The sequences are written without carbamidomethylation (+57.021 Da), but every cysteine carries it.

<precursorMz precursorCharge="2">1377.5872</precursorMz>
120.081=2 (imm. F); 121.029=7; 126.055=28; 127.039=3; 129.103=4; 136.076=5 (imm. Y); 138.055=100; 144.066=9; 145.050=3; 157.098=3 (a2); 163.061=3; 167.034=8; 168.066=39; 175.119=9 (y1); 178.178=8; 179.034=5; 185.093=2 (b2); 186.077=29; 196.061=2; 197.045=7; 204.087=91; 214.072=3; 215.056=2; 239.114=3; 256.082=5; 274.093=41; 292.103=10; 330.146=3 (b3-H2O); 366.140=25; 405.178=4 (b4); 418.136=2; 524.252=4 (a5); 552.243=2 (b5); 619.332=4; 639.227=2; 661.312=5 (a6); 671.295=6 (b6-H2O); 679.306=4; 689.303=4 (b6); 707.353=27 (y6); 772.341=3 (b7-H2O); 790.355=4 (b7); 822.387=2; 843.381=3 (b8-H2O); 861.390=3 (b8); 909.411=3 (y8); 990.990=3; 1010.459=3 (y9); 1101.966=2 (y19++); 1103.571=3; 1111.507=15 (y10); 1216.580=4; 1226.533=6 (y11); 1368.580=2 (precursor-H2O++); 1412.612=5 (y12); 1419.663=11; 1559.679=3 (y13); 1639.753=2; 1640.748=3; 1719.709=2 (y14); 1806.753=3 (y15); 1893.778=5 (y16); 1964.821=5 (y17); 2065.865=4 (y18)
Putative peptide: SPYGFHTASSCFWDTTSDGTCTIR, almost certain, 99%
Elemental formula: C118H168N32O41S2 | Calculated mass: 2753.1486 Da | Error: +4.1 ppm | Share of listed intensity explained: 24% | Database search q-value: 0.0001 | Residues whose order the peaks leave open: S1-P2, Y3-G4, S17-D18, G19-I23

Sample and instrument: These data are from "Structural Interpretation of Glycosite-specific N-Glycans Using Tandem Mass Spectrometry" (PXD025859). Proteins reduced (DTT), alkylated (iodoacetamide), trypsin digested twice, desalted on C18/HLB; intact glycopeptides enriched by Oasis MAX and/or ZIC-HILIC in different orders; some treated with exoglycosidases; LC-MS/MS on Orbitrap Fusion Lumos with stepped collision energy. The proteins were cleaved with trypsin. Fragmentation by HCD; spectra measured on Orbitrap Fusion Lumos.